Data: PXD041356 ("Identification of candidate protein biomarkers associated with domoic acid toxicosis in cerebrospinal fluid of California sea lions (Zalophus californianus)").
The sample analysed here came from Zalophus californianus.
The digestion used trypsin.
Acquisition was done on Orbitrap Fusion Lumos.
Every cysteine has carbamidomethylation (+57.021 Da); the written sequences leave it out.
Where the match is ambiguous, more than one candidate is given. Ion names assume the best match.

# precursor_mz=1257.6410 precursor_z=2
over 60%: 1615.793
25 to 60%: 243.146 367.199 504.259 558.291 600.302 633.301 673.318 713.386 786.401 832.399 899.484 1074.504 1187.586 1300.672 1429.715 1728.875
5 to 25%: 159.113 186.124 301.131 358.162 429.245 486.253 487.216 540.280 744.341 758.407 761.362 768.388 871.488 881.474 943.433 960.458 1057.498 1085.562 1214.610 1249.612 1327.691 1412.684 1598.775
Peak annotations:
y13	1615.793
y9	1074.504
b8	786.401
b9	899.484
b7	673.318
y4	504.259
y11	1300.672
y12	1429.715
y10	1187.586
y7	832.399
y3	367.199
b6	558.291
internal GGK	243.146
y14	1728.875
y5	633.301
y6	761.362
y12-NH3	1412.684
b6-H2O	540.280
internal HY	301.131
a8	758.407
b11	1214.610
y13-NH3	1598.775
y2-H2O	186.124
y8	960.458
b12	1327.691
a2	159.113
y8-NH3	943.433
a9	871.488
b8-H2O	768.388
b9-H2O	881.474
b10	1085.562
y6-NH3	744.341
internal EDL	358.162
b5	429.245
Rank 1: SVGGKEDLIWELLNQAQEHYGK
Match probability: 0.99
PTMs: none; Formula: C112H172N30O36; Precursor error: +4.9 ppm; Bond coverage: 15 of 21; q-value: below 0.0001; From protein: Serotransferrin (LOC113916747, A0A6J2CBT6); Species: Zalophus californianus; Residues whose order the peaks leave open: S1-K5, Y20-K22